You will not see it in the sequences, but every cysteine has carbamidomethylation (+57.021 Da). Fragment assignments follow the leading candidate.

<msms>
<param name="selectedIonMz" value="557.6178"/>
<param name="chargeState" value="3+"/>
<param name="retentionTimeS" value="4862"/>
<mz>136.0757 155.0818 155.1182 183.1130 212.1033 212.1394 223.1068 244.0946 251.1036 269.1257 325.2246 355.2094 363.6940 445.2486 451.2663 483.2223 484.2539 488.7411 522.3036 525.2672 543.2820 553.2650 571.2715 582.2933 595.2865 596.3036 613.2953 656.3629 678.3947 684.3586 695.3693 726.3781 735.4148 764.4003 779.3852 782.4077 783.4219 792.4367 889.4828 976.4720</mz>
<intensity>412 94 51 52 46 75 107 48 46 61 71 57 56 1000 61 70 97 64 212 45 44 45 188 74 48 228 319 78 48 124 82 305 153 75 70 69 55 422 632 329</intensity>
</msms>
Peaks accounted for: 355.2094 = y3+ +HAK; 484.2539 = y4+ +E; 613.2953 = y5+ +E; 726.3781 = y6+ +I; 363.6940 = y6++; 976.4720 = y8+ +SY; 488.7411 = y8++; 779.3852 = y15++; 525.2672 = b6+; 596.3036 = b7+ +A; 695.3693 = b8+ +V; 782.4077 = b9+ +S; 595.2865 = y5-H2O+; 764.4003 = b9-H2O+; 136.0757 = Y immonium
Best candidate: IGTVGD(-h2o)AVSYIEEHAK (tentative); else IGT(-h2o)VGDAVSYIEEHAK (doubtful)
Precursor neutral mass: 1669.832 Da

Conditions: Cleaved with trypsin. These are HCD spectra acquired on Orbitrap Exploris 480.